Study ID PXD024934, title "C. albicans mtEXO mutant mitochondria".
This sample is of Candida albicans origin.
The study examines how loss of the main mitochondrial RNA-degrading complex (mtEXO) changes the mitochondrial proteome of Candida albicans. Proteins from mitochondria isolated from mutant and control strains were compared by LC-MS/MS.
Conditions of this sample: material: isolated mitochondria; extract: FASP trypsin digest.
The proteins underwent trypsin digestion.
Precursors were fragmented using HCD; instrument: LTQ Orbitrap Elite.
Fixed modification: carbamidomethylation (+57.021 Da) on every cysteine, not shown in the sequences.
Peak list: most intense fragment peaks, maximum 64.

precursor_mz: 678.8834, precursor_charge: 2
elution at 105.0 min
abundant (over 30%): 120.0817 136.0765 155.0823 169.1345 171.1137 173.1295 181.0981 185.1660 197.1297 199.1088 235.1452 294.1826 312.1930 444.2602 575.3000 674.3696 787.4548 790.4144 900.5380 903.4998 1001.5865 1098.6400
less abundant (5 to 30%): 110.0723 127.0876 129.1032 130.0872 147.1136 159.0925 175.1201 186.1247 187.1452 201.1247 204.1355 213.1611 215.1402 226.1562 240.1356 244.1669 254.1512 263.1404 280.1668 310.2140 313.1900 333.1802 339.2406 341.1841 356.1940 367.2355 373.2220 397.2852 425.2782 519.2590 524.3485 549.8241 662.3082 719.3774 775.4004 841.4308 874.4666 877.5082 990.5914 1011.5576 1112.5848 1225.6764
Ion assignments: 147.1136 [y1 +K], 204.1355 [y2 +G], 333.1802 [y3 +E], 519.2590 [y4 +W], 719.3774 [y6 +TV], 790.4144 [y7 +A], 903.4998 [y8 +L], 201.1247 [b2 +LS], 129.1032 [y1-H2O], 130.0872 [y1-NH3], 186.1247 [y2-H2O], 1225.6764 [y12-H2O], 240.1356 [b3-H2O], 173.1295 [a2], 159.0925 [immonium W]
Possible sequences:
* LSGPVLATVWEGK, probability 0.99
Modified residues: none | Chemical formula: C63H101N15O18 | Calculated monoisotopic mass: 1355.7449 Da | Precursor error: +5.4 ppm | Share of listed intensity explained: 17% | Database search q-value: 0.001 | Protein: Nucleoside diphosphate kinase (YNK1, Q5AG68) | Observed mass: 1355.752 Da | Order not fixed by the main ion series: L1-S2, G3-V5, T8-V9